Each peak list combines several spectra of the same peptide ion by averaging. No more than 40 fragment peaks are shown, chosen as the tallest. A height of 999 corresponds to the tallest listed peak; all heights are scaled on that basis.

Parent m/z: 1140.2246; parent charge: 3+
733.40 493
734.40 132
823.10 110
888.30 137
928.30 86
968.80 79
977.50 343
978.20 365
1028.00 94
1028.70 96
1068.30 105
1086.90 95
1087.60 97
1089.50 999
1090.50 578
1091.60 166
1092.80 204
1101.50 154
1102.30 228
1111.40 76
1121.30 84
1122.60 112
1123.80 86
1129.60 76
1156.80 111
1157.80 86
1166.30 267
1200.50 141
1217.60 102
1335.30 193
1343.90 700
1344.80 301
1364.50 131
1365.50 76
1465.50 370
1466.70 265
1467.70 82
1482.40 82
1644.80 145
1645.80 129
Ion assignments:
mz,ion
733.40,y6
1089.50,y9
1217.60,y10
1364.50,y11
1465.50,y12
888.30,y15^2+
1482.40,y26^2+
1111.40,y29^3+
1644.80,b15
823.10,b15^2+
928.30,b17^2+
977.50,b18^2+
1028.00,b19^2+
1101.50,b20^2+
1343.90,b24^2+
1200.50,y10-17
1122.60,y19-18^2+
1092.80,b20-18^2+
1156.80,b21-18^2+
1129.60,a11
734.40,y6 13C
1090.50,y9 13C
1365.50,y11 13C
1466.70,y12 13C
1645.80,b15 13C
Likeliest peptide: SVLRPSQFGGQPC(cam)TEPLVTFQPC(cam)VPSELC(cam)K (confidence 0.90)
PTMs: carbamidomethylation on C13, carbamidomethylation on C23 and carbamidomethylation on C29
Calculated mass: 3417.6520 Da
Bonds covered: 9 of 29
Protein's organism: Rattus norvegicus

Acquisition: Taxonomy: Rattus norvegicus. Fragmented by CID. The fragment scans are low resolution (about ±0.5 m/z).